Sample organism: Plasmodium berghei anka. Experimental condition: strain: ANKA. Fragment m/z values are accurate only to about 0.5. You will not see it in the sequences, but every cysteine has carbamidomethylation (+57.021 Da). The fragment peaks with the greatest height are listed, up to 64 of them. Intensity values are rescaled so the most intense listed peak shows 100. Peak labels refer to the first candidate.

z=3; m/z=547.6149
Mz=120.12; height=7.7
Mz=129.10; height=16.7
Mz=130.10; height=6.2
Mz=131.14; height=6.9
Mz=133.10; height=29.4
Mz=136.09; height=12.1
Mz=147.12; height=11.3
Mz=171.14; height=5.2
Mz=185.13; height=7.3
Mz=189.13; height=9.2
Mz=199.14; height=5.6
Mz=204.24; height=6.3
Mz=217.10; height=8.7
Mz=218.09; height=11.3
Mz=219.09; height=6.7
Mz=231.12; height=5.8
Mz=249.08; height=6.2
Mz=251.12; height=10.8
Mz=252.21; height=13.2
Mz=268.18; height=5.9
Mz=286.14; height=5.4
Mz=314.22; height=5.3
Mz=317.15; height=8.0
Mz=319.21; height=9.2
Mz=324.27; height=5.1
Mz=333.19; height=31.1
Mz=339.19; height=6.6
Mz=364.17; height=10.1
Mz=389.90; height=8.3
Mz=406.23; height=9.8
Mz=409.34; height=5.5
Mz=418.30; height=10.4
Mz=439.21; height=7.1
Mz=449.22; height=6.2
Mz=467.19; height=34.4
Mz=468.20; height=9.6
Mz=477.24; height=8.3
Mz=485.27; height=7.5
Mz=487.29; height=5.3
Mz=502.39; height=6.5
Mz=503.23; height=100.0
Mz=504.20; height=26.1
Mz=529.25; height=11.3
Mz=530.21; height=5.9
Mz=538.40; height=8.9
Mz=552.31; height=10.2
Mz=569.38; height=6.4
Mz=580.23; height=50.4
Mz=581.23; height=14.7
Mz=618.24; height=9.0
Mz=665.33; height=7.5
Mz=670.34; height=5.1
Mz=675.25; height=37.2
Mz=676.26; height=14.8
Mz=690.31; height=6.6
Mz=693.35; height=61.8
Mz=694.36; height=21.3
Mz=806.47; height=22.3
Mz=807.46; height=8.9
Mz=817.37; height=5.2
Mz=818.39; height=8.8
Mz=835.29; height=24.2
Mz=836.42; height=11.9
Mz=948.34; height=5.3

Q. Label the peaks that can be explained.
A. 129.10 y1-H2O, 147.12 y1, 189.13 a2, 217.10 b2, 218.09 y2, 252.21 y5^2, 319.21 y3, 406.23 y4, 418.30 y8^2, 439.21 a4, 449.22 b4-H2O, 467.19 b4, 468.20 b4 13C, 485.27 y5-H2O, 503.23 y5, 504.20 y5 13C, 552.31 a5, 580.23 b5, 581.23 b5 13C, 618.24 y6, 665.33 a6, 675.25 y7, 676.26 y7 13C, 693.35 b6, 694.36 b6 13C, 806.47 b7, 807.46 b7 13C, 835.29 y8, 836.42 y8 13C, 948.34 y9

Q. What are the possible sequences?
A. SEIHILLCGDPSTAK
Reliability: 99%
Runners-up: n/a

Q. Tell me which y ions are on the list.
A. y1, y2, y3, y4, y5, y6, y7, y8 and y9.

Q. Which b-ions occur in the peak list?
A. b2, b4, b5, b6 and b7.